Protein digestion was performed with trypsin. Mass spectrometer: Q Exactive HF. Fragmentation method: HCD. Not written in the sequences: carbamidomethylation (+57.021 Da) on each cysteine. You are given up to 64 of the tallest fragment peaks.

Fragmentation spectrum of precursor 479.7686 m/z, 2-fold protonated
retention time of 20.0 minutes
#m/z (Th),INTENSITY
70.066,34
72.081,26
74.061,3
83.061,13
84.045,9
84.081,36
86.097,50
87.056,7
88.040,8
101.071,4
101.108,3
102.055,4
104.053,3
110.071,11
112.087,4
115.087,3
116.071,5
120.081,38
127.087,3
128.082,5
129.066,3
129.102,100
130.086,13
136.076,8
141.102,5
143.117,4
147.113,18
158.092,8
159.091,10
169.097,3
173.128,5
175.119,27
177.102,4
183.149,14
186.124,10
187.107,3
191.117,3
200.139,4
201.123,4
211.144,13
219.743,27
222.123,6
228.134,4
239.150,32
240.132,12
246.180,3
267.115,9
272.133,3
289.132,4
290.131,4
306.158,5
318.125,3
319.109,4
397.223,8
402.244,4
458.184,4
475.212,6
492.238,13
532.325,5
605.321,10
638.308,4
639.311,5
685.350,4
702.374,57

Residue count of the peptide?
7 amino acid residues.

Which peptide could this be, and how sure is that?
QKPLWMR (99%)

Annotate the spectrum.
m/z 70.066: imm. P
m/z 84.045: imm. Q-NH3
m/z 84.081: imm. K-NH3
m/z 86.097: imm. L/I
m/z 101.071: a1
m/z 101.108: imm. K
m/z 104.053: imm. M
m/z 112.087: imm. R-NH3
m/z 158.092: y1-NH3
m/z 159.091: imm. W
m/z 175.119: y1
m/z 239.150: b2-H2O
m/z 240.132: b2-NH3
m/z 289.132: y2-NH3
m/z 306.158: y2
m/z 397.223: PLW internal
m/z 475.212: y3-NH3
m/z 492.238: y3
m/z 605.321: y4
m/z 685.350: y5-NH3
m/z 702.374: y5

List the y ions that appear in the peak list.
y1, y2, y3, y4 and y5.

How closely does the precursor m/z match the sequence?
Referenced to the computed m/z of 479.7682, the error is +0.8 ppm.

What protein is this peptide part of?
Heat shock protein 90 (PF3D7_0708400, Q8IC05), residues 312 to 318.